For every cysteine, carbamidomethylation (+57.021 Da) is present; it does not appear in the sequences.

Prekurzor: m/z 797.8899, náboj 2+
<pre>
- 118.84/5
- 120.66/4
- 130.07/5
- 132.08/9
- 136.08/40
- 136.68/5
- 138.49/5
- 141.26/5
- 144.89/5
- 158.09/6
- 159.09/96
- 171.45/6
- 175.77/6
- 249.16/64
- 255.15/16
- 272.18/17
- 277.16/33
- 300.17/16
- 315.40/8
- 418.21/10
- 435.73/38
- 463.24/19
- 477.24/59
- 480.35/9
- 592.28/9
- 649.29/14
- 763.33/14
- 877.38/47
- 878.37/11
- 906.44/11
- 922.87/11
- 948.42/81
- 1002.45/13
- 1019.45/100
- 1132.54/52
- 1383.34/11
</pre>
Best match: YLWLAANNGDSQSR [99%]
Matched intensity: 77%; Bond coverage: 9 of 13
Matched peaks: y10 (1019.45) | W immonium (159.09) | y9 (948.42) | a2 (249.16) | y4 (477.24) | y11 (1132.54) | y8 (877.38) | Y immonium (136.08) | b2 (277.16) | b3 (463.24) | internal LW-CO (272.18) | internal LW (300.17) | y6 (649.29) | y7 (763.33) | y5 (592.28) | y1-NH3 (158.09)

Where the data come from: Organism of origin: Homo sapiens. Protease: trypsin. Ion dissociation was performed by HCD.